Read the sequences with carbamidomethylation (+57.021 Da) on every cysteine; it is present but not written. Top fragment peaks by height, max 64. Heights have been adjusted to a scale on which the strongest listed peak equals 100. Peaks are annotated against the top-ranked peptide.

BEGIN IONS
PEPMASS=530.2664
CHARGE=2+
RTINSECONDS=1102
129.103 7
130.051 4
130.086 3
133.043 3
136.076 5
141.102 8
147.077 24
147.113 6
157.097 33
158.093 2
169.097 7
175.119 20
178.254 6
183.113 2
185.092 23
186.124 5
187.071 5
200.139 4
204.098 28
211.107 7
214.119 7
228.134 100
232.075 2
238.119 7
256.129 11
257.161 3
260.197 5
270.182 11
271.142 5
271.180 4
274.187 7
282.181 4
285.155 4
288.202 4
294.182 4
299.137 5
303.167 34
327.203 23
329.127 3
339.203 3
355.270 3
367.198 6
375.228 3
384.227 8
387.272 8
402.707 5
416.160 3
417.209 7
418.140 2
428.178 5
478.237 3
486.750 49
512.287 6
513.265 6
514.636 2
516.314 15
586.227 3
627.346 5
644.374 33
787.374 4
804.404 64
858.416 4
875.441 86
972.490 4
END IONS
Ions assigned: 133.043 is imm(C(cam)), 141.102 is internal PA-CO, 157.097 is a2, 158.093 is y1-NH3, 169.097 is internal PA, 175.119 is y1, 185.092 is b2, 228.134 is a3, 232.075 is internal AC, 238.119 is b3-H2O, 256.129 is b3, 257.161 is y2-NH3, 274.187 is y2, 329.127 is internal PAC, 387.272 is y3, 402.707 is y6^2, 416.160 is b4, 418.140 is internal CQE, 478.237 is y8-NH3^2, 486.750 is y8^2, 516.314 is y4, 586.227 is internal PACQE, 627.346 is y5-NH3, 644.374 is y5, 787.374 is y6-NH3, 804.404 is y6, 858.416 is y7-NH3, 875.441 is y7, 972.490 is y8
Top hit: SPACQEIVR, probability 99%
Modified residues: only the fixed ones | Molecular formula: C43H74N14O15S | Matched intensity: 66% | Bond coverage: 8 of 8 | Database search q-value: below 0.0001 | Residues whose order the peaks leave open: none

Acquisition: The biological source of the sample is Moorella thermoacetica ATCC 39073. Proteins were proteolysed with trypsin. Data were collected with HCD fragmentation on Orbitrap Fusion Lumos.